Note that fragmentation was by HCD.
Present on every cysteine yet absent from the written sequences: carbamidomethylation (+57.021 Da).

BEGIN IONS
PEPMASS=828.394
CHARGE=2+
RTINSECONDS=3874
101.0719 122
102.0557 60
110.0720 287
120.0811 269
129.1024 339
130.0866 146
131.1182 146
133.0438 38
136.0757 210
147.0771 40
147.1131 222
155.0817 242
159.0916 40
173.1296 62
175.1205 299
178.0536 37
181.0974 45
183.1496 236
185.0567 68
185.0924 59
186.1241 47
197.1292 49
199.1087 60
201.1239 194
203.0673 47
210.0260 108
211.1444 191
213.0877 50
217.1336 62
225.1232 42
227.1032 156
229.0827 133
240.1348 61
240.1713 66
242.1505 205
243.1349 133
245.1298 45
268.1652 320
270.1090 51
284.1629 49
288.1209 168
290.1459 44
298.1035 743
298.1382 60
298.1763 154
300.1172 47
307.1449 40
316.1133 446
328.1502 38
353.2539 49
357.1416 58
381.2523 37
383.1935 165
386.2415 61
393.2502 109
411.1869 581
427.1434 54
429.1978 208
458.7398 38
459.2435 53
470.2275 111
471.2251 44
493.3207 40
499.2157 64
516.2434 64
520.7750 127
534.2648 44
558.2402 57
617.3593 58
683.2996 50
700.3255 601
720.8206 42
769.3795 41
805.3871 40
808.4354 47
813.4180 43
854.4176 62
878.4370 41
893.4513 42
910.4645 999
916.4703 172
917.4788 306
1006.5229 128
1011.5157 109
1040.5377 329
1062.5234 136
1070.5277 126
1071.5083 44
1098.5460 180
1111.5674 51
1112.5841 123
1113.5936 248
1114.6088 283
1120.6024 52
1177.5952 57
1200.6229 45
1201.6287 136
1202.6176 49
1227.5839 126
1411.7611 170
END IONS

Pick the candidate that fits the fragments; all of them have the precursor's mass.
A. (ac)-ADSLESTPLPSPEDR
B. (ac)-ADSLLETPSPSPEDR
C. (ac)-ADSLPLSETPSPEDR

(ac)-ADSLESTPLPSPEDR, labeled A. Count of matched b and y ions: 13 for A, 8 for B and 8 for C.

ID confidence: 99%
Annotation:
175.1205: y1 +R
290.1459: y2 +D
516.2434: y4 +PE
700.3255: y6 +PS
813.4180: y7 +L
910.4645: y8 +P
1011.5157: y9 +T
1098.5460: y10 +S
1227.5839: y11 +E
229.0827: b2 +(ac)-AD
316.1133: b3 +S
429.1978: b4 +L
558.2402: b5 +E
499.2157: y4-NH3
683.2996: y6-NH3
893.4513: y8-NH3
298.1035: b3-H2O
411.1869: b4-H2O
288.1209: a3
298.1763: LPS internal
102.0557: immonium E